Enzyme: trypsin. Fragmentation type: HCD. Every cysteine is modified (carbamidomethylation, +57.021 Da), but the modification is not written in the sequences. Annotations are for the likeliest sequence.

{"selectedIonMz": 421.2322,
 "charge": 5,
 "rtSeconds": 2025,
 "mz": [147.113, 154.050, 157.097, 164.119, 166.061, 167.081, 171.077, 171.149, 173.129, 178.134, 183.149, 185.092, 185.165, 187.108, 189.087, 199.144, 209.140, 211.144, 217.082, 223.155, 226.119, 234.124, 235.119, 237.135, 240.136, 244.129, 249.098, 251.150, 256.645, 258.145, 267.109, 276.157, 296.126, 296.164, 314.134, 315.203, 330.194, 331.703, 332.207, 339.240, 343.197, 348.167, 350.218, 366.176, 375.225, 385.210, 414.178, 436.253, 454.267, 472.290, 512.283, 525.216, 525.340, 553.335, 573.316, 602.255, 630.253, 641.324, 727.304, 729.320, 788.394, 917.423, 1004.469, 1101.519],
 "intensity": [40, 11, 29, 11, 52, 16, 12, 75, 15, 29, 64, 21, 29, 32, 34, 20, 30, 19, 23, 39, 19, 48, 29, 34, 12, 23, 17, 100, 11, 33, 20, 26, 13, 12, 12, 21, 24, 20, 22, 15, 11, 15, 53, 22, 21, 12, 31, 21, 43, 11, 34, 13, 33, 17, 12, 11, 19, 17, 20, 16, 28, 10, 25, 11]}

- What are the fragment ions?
  - y(1), 147.11
- y(2), 276.16
- y(3), 375.23
- y(4), 512.28
- y(4)++, 256.65
- y(5), 641.32
- y(6), 788.39
- y(8), 1004.47
- y(9), 1101.52
- b(2), 199.14
- y(2)-H2O, 258.15
- a(2), 171.15
- PSE-H2O internal, 296.13
- PSE internal, 314.13
- PIK internal, 339.24
- KDV internal, 343.20
- EHV-H2O internal, 348.17
- VLH internal, 350.22
- EHV internal, 366.18
- FEH internal, 414.18
- PIKD internal, 454.27
- PIKDV internal, 553.34
- PSEFEH internal, 727.30

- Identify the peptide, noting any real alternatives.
  VVLHPIKDVPSEFEHVEK
Reliability: 99%
Could also be: none in contention

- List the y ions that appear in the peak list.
  y1, y2, y3, y4, y5, y6, y8 and y9.